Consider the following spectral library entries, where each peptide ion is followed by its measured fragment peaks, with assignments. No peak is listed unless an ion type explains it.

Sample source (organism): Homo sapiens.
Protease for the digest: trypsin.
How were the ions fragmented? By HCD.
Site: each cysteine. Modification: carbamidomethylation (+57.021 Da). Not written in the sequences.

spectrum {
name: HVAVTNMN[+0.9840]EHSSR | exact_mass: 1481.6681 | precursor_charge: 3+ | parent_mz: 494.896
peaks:
110.07 = 100 <Imm-H>
143.12 = 17 <int(VA-CO)>
171.11 = 14 <int(VA)>
175.12 = 28 <y(1)>
209.14 = 39 <a(2)>
237.13 = 24 <b(2)>
243.62 = 11 <y(4)^2>
299.14 = 8 <y(5)-H2O^2>
308.15 = 3 <y(5)^2>
308.17 = 8 <b(3)>
349.18 = 16 <y(3)>
407.24 = 9 <b(4)>
486.24 = 34 <y(4)>
538.72 = 5 <y(9)^2>
615.28 = 17 <y(5)>
622.33 = 9 <b(6)>
730.31 = 29 <y(6)>
861.35 = 10 <y(7)>
975.39 = 8 <y(8)>
1076.44 = 12 <y(9)>
}
Conf.: 0.99

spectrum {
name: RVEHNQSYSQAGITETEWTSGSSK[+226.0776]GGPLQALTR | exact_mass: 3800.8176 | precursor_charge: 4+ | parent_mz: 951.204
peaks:
136.07 = 11 <Imm-Y>
159.09 = 22 <Imm-W>
175.12 = 21 <y(1)>
276.17 = 23 <y(2)>
389.25 = 16 <y(3)>
460.29 = 35 <y(4)>
588.34 = 23 <y(5)>
606.28 = 16 <b(10)-H2O^2>
615.28 = 22 <b(10)^2>
633.85 = 17 <y(10)^2>
650.80 = 28 <b(11)^2>
679.31 = 50 <b(12)^2>
735.85 = 18 <b(13)^2>
764.37 = 10 <b(6)>
786.38 = 11 <b(14)^2>
798.48 = 29 <y(7)>
850.90 = 12 <b(15)^2>
855.50 = 30 <y(8)>
892.42 = 10 <b(16)-H2O^2>
912.52 = 100 <y(9)>
965.94 = 24 <b(17)^2>
1014.47 = 15 <b(8)>
1101.50 = 10 <b(9)>
1109.51 = 10 <b(19)^2>
1266.69 = 12 <y(10)>
1300.60 = 12 <b(11)>
1353.73 = 12 <y(11)>
1470.70 = 14 <b(13)>
1497.78 = 10 <y(13)>
1584.81 = 13 <y(14)>
}
Conf.: 0.90